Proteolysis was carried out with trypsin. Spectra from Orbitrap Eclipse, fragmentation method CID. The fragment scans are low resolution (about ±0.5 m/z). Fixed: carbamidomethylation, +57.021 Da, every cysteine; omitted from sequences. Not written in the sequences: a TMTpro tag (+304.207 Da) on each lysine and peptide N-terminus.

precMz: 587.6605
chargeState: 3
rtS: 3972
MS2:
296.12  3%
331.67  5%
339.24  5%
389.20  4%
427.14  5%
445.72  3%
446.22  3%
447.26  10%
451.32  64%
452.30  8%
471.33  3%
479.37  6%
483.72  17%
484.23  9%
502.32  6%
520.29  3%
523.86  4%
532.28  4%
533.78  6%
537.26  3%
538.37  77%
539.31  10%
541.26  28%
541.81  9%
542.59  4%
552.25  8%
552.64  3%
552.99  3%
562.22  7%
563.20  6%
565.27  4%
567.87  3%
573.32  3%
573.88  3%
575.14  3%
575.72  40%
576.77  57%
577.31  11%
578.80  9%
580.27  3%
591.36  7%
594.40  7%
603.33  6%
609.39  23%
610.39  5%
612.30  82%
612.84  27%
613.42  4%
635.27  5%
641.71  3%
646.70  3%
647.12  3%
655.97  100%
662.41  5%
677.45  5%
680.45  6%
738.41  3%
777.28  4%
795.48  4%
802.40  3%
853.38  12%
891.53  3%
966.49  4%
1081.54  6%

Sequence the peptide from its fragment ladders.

The neutral mass of the precursor (m/z 587.6605, 3+) is 1759.960 Da.

y ions, from the C-terminus, starting at water plus a proton (19.018):
y1 451.32: +432.30 = K(+304.21)
y2 538.37: +87.05 = S
y3 609.39: +71.02 = A
y4 680.45: +71.06 = A
y5 795.48: +115.03 = D
Step from the last y ion to MH+: 965.49 = residues not identified by this step

b-ion ladder, read starting at the N-terminus, from a single proton (1.007):
b2 447.26: +446.25 = a gap consistent with A + A, after taking off the terminal +304.21
b3 594.40: +147.14 = F
b5 738.41: +144.01 = maybe G + S; order not shown
b6 853.38: +114.97 = D
b7 966.49: +113.11 = L/I
b8 1081.54: +115.05 = D

These steps get as far as [gap 446.25]F[gap 144.01]DLDAASK, leaving the gaps open. Mass does not tell L from I, so L stands for either.

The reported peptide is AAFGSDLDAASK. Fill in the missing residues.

(+304.21)-AA weighs 446.281, for the gap of 446.25.
GS weighs 144.053, for the gap of 144.01.
The whole peptide comes to 1759.960 Da, against 1759.960 measured.

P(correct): 0.99
Fragment ions:
- b2, 447.26
- y1, 451.32
- y1 iso1, 452.30
- b7^2, 483.72
- y2-18, 520.29
- y2, 538.37
- y2 iso1, 539.31
- b8^2, 541.26
- b9^2, 576.77
- y3-18, 591.36
- b3, 594.40
- y3, 609.39
- y3 iso1, 610.39
- b10^2, 612.30
- b11^2, 655.97
- y4-18, 662.41
- y4, 680.45
- b5, 738.41
- y5, 795.48
- b6, 853.38
- b7, 966.49
- b8, 1081.54